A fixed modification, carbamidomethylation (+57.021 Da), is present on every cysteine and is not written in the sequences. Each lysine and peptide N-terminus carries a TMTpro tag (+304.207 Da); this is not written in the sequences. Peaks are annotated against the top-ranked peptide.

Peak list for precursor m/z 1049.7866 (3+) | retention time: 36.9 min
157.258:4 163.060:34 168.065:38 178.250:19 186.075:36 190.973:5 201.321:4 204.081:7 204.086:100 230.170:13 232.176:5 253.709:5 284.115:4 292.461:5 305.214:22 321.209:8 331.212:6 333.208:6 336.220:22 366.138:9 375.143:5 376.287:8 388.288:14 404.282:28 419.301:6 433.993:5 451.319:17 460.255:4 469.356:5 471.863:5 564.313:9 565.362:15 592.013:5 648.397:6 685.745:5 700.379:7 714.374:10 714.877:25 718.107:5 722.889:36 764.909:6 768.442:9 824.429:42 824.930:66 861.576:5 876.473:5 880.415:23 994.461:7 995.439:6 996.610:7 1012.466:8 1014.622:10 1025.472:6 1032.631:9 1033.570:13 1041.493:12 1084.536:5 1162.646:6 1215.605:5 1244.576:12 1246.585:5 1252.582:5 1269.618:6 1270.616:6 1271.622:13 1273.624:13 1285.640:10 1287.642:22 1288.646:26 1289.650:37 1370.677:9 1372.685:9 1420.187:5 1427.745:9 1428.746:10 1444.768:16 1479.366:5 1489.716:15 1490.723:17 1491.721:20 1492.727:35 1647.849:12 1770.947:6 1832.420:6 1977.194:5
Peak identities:
451.319 → y1
565.362 → y2
1041.493 → y6
404.282 → b1
564.313 → b2
880.415 → b5
994.461 → b6
376.287 → a1
168.065 → oxonium HexNAc-2H2O
186.075 → oxonium HexNAc-H2O
204.086 → oxonium HexNAc
366.138 → oxonium HexHexNAc
722.889 → Y0++
824.429 → Y1++
1444.768 → Y0
1647.849 → Y1
305.214 → cleaved tag
824.930 → Y1++ iso1
Match: VCSNDN[+1702.5813]K - 90%
Mods: an N-glycan of composition HexNAc2Hex8 on N6
Molecular formula: C111[13C]14H209N15[15N]4O70S
Calculated monoisotopic mass: 3146.3450 Da
Error: -2.2 ppm
Matched intensity: 43%
Bonds covered: 4 of 6
Taxon: Homo sapiens
Measured neutral mass: 3146.338 Da
Order not fixed by the main ion series: S3-D5

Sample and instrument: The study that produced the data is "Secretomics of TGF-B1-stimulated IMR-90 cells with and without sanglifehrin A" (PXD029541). This sample is of Homo sapiens origin. Conditioned medium (secretome) of IMR-90 fibroblasts; trypsin digestion, TMT labelling, pooling and fractionation; LC-MS/MS on an Orbitrap Fusion Lumos. Conditions of this sample: strain: IMR-90; material: lung fibroblast culture supernatant (secretome); method: TMT multiplexed, Orbitrap Fusion Lumos; extract: tryptic peptides. The digestion used trypsin.